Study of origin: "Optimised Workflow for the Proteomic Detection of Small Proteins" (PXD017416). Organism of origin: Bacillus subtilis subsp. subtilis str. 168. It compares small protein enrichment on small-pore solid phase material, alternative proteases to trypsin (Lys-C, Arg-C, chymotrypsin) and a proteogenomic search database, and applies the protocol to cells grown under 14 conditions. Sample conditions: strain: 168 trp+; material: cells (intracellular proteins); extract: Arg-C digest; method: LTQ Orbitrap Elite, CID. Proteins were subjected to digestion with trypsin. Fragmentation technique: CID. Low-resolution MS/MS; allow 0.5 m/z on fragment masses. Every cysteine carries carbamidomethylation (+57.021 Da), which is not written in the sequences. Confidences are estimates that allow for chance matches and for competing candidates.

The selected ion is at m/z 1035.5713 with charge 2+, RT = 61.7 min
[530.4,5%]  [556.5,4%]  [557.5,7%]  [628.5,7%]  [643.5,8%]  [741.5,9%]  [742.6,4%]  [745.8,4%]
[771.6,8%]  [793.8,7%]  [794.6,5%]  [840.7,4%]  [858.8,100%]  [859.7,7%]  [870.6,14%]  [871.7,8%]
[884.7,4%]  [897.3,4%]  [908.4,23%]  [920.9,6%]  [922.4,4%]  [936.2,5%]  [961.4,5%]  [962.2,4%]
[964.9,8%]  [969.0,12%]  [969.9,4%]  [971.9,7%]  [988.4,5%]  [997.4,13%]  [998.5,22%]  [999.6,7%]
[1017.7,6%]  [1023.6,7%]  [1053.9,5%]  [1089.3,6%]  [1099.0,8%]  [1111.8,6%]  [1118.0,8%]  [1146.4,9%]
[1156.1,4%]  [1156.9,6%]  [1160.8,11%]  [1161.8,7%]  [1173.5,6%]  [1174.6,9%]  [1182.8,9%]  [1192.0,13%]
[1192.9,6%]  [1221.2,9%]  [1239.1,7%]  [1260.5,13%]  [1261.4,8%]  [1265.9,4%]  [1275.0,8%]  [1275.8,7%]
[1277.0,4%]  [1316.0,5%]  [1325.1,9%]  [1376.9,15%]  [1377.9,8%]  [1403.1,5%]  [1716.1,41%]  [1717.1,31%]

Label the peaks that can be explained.
858.8 = y15 2+; 1716.1 = y15; 1717.1 = y15 isotope; 908.4 = y16 2+; 1376.9 = y12; 1160.8 = y10; 643.5 = y6; 964.9 = y17 2+; 771.6 = y7; 1377.9 = y12 isotope; 1161.8 = y10 isotope; 530.4 = y5; 884.7 = y8

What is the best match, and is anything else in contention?
AAIVPELTDEFIKLANVAR, 0.99

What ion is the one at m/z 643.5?
The ion observed at m/z 643.5 is y6. It represents the last 6 residues (LANVAR), charge 1+.

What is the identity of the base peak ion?
It is y15 2+ at m/z 858.8: the last 15 residues (PELTDEFIKLANVAR), charge 2+.

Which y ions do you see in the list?
y5, y6, y7, y8, y10, y12, y15, y16 and y17.